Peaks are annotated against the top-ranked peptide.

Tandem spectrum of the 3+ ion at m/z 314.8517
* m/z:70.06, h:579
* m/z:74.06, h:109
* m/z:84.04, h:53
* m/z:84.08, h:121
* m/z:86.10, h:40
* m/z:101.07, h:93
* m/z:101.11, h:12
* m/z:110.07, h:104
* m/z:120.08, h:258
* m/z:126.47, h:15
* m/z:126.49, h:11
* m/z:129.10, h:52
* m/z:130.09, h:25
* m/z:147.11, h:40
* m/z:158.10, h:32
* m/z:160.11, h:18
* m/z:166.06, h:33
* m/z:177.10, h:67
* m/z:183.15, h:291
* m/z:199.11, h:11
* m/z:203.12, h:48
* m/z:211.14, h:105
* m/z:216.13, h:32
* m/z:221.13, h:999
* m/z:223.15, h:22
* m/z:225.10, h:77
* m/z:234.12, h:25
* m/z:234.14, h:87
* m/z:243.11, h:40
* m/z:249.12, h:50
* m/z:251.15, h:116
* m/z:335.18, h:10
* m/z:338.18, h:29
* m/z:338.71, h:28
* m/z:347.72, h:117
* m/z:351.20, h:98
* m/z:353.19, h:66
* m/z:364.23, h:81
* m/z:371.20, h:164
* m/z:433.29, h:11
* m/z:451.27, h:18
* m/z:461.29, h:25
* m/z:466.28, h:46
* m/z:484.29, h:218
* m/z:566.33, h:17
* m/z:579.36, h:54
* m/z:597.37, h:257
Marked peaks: 147.11 y1 +K, 74.06 y1^2, 234.14 y2 +S, 371.20 y3 +H, 484.29 y4 +I, 597.37 y5 +L, 347.72 y6^2 +P, 249.12 b2 +TF, 129.10 y1-H2O, 130.09 y1-NH3, 216.13 y2-H2O, 353.19 y3-H2O, 177.10 y3-H2O^2, 466.28 y4-H2O, 579.36 y5-H2O, 338.71 y6-H2O^2, 221.13 a2, 183.15 internal PL-CO, 211.14 internal PL, 223.15 internal IH-CO, 225.10 internal HS, 251.15 internal IH, 338.18 internal IHS, 364.23 internal LIH, 451.27 internal LIHS, 461.29 internal PLIH, 70.06 imm. P, 84.08 imm. K-NH3, 86.10 imm. L/I, 101.11 imm. K, 110.07 imm. H, 120.08 imm. F
Proposed sequence: TFPLIHSK
Confidence: firm
Mods: none
Chemical formula: C45H71N11O11
Calculated mass: 941.5335 Da
Bond coverage: 6 of 7
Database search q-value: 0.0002
Protein match: Peptidase M20 dimerisation domain-containing protein (SMACR_08404, A0A8S8ZI54)
Organism: Sordaria macrospora
Precursor neutral mass: 941.533 Da
Residues whose order the peaks leave open: T1-F2

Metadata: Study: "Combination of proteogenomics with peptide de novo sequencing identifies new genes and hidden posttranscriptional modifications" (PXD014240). Sample from Sordaria macrospora. Recorded for this sample: strain: R19027 (wild type); genotype: wild type; genome: PRJNA391581; material: mycelium; time: 7 days; medium: BMM liquid medium; method: trypsin digestion, pH 8. The digestion used trypsin.